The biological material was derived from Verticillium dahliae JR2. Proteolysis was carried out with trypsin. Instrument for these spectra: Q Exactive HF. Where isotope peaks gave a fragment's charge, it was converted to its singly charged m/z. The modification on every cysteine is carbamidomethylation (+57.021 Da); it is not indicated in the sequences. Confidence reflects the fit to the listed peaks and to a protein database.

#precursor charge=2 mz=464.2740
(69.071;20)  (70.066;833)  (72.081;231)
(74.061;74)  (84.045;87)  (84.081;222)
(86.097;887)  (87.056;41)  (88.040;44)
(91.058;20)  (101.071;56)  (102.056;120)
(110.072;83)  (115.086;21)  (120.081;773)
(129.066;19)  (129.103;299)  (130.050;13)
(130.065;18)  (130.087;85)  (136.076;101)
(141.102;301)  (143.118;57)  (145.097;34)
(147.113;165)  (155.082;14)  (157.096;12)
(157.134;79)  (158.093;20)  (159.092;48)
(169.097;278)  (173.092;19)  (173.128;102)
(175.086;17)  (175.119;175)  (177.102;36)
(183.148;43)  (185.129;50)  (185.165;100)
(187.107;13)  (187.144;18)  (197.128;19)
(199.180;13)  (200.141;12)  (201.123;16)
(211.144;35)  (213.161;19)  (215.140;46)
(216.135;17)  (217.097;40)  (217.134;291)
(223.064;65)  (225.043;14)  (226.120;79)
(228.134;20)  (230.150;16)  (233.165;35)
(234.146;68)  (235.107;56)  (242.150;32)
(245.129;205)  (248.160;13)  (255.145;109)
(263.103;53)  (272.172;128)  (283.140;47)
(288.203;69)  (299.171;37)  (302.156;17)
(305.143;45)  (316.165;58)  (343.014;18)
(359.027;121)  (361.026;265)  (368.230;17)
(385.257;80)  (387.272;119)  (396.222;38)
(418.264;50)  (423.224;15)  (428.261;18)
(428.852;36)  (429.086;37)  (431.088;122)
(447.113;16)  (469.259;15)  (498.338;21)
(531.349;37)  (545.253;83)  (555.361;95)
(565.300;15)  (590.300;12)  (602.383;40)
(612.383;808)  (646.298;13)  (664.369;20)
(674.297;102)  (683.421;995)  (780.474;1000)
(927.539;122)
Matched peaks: y1 +R 175.12, y2 +P 272.17, y3 +I 385.26, y4 +L 498.34, y5 +G 555.36, y6 +G 612.38, y7 +A 683.42, y8 +P 780.47, b2 +FP 245.13, b3 +A 316.17, y1-NH3 158.09, y2-NH3 255.15, y3-NH3 368.23, a2 217.13, p 927.54, AG-CO internal 101.07, AG internal 129.07, PA-CO internal 141.10, PA internal 169.10, IP-CO internal 183.15, IP internal 211.14, PAG internal 226.12, GGL internal 228.13, PAGG internal 283.14, AGGL internal 299.17, PAGGL internal 396.22, immonium P 70.07, immonium L/I 86.10, immonium F 120.08
Candidate: FPAGGLIPR (high)
Theoretical neutral mass: 926.5338 Da | Precursor mass error: -0.4 ppm | Explained intensity: 65% | Measured neutral mass: 926.533 Da